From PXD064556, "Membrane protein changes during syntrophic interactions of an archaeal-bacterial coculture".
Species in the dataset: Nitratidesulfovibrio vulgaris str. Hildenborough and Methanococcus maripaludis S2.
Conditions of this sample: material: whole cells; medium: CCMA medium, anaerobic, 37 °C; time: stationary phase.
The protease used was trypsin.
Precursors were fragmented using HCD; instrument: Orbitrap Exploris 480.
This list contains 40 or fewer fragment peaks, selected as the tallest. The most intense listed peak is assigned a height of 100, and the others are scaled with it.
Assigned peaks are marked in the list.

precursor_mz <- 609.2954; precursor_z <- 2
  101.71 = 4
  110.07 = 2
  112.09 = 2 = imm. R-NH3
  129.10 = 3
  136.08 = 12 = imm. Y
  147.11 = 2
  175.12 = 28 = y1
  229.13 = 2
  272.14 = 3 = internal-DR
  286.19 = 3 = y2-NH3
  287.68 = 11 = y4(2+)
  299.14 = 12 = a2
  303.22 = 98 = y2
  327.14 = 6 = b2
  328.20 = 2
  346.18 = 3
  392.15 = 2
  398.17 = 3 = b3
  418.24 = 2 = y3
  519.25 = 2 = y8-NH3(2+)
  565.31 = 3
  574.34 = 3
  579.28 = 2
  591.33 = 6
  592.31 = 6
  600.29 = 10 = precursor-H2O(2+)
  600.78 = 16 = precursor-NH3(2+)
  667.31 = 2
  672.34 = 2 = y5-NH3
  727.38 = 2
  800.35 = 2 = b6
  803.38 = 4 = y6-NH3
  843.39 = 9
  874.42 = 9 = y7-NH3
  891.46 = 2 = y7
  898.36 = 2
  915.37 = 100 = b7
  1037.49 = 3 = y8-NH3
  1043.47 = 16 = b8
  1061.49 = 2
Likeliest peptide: YYAMDRDKR
Chance of being right: 99%
Elemental formula: C52H80N16O16S
Calculated monoisotopic mass: 1216.5659 Da
Precursor mass error: +8.5 ppm
Bond coverage: 6 of 8
Protein's organism: Nitratidesulfovibrio vulgaris
Observed mass: 1216.576 Da